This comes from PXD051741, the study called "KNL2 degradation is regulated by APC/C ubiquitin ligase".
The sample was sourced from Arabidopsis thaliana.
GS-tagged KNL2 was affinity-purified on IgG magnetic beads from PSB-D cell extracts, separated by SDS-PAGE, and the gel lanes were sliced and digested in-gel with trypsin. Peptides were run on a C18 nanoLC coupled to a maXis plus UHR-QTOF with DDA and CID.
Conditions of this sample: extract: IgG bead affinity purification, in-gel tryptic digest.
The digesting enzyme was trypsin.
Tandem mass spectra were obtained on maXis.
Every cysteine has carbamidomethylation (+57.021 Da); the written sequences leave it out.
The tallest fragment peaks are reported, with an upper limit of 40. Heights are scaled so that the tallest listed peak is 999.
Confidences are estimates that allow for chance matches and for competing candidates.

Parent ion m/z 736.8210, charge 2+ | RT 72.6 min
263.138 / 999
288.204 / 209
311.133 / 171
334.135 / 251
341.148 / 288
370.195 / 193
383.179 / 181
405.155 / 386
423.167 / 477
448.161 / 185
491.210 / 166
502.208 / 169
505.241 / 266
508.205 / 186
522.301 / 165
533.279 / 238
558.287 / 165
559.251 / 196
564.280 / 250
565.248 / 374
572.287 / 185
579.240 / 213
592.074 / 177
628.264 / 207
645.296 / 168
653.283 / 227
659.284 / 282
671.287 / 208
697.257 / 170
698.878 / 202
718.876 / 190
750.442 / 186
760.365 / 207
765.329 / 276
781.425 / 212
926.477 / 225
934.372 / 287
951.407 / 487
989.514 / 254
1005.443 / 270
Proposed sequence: VDFAAM(+15.99)NWVCPF (80%); or none of these (20%)
Peak annotations: 263.138 [y(2)], 423.167 [y(3)], 765.329 [b(7)], 951.407 [b(8)], 934.372 [b(8)-NH3], 448.161 [M(+15.99)NW internal]